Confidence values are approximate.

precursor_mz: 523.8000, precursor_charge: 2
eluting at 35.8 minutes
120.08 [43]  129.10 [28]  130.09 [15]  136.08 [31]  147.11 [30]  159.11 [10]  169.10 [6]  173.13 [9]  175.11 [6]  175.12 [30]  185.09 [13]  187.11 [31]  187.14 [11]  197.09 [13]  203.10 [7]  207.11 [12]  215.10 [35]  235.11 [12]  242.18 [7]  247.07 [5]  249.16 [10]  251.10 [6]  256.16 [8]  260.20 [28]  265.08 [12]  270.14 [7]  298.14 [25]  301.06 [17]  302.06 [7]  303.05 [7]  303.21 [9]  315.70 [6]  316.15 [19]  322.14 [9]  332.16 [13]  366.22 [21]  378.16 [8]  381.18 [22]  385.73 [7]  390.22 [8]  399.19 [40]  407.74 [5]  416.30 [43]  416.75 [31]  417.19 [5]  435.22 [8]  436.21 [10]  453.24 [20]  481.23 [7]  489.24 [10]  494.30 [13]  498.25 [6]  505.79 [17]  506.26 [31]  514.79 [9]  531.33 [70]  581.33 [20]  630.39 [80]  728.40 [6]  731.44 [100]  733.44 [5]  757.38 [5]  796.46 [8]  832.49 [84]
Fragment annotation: y1 +R 175.12, y2 +K 303.21, y3 +L 416.30, y4 +D 531.33, y5 +V 630.39, y5(2+) 315.70, y6 +T 731.44, y6(2+) 366.22, y7 +T 832.49, y7(2+) 416.75, b2 +N[Deamidated]V 215.10, b3 +T 316.15, b4 +T 417.19, b2-18 197.09, b3-18 298.14, b4-18 399.19, b5-18 498.25, a2 187.11, precursor-18(2+) 514.79, int. TT-28 175.11, int. TT-18 185.09, int. TT 203.10, int. LK 242.18
Top candidate: N[Deamidated]VTTVDLKR, probability 0.90
Intensity explained: 56%
Stretches of unproven order: N1-V2

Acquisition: The sample was prepared from Homo sapiens. Acquired with HCD fragmentation.